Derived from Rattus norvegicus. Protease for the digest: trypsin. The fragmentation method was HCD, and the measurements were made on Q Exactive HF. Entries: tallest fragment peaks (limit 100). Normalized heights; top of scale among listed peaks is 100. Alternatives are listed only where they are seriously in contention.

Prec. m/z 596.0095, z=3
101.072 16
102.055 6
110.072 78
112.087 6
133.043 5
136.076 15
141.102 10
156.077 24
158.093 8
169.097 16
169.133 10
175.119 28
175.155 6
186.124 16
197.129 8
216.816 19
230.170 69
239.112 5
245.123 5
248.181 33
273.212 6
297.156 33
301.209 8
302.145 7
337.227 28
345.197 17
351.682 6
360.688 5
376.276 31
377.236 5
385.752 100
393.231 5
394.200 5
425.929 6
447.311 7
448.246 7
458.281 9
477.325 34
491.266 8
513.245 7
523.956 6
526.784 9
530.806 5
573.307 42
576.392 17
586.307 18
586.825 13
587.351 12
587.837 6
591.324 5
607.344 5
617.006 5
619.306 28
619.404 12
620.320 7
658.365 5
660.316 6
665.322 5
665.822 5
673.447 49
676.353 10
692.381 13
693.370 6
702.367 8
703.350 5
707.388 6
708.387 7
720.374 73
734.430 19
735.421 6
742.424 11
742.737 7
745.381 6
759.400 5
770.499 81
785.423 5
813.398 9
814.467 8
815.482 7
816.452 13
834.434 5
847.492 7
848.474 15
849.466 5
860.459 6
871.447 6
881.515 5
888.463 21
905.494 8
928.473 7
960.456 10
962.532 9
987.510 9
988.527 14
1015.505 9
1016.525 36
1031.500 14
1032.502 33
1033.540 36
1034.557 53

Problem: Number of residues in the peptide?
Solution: 13 residues long.

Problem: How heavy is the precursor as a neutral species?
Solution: It is 1785.007 Da, since (m/z − 1.00728) × 3 gives that value.

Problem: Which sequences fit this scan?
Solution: (+229.16)-SSSQTPAQPPVTK(+229.16)
Est. probability: 99%
Not ruled out: none in contention

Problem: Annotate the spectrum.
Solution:
ion	m/z
Q immonium	101.072
whole tag	230.170
int(PAQ)	297.156
y4(2+)	337.227
y1	376.276
y5-17(2+)	377.236
y5(2+)	385.752
y2	477.325
b3	491.266
y3	576.392
y4	673.447
a5	692.381
b5-18	702.367
b5-17	703.350
b5	720.374
y5	770.499
b7	888.463
a8	988.527
b8	1016.525